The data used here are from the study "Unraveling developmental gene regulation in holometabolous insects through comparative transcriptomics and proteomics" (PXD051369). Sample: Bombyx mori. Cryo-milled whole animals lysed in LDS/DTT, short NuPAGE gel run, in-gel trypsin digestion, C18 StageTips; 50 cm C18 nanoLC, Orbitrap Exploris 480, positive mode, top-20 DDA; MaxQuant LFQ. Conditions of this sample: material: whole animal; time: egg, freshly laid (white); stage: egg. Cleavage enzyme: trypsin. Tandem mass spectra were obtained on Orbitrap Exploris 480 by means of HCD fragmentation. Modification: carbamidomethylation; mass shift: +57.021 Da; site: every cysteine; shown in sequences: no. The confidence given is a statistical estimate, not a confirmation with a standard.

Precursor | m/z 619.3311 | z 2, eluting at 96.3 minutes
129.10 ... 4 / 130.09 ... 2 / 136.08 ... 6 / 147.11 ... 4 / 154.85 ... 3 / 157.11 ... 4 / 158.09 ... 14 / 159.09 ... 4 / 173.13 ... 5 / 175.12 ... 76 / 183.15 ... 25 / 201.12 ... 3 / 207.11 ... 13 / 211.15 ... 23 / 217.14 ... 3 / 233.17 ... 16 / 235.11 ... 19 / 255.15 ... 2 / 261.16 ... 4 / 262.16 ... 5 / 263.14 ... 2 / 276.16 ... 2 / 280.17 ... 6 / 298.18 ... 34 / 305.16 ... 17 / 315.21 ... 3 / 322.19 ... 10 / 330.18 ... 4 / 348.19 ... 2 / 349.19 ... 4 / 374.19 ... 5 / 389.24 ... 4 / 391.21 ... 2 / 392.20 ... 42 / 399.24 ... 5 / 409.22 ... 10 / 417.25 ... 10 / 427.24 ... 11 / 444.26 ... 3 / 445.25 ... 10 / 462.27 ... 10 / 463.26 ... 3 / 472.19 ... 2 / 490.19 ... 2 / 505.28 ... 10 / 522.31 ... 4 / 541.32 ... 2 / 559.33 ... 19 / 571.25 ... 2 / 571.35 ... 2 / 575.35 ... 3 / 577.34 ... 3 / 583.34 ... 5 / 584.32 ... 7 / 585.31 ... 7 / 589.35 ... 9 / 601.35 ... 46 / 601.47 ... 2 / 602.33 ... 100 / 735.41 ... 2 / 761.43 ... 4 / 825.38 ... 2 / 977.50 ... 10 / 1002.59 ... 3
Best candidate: LFSEWSVIEK 0.90
Mods: none | Elemental formula: C59H88N12O17 | Precursor mass error: +6.9 ppm | Explained intensity: 9% | Backbone bonds with an ion: 7 of 9 | Protein match: PX domain-containing protein (A0A8R2DNT8) | Location: 234-243 | Stretches of unproven order: L1-F2, S6-V7
Annotation:
| m/z | ion |
|---|---|
| 233.17 | a2 |
| 977.50 | y8 |
| 261.16 | b2 |
| 389.24 | y3 |
| 159.09 | imm. W |
| 330.18 | b3-H2O |
| 129.10 | y1-H2O |
| 147.11 | y1 |
| 761.43 | y6 |
| 575.35 | y5 |
| 348.19 | b3 |
| 276.16 | y2 |
| 130.09 | y1-NH3 |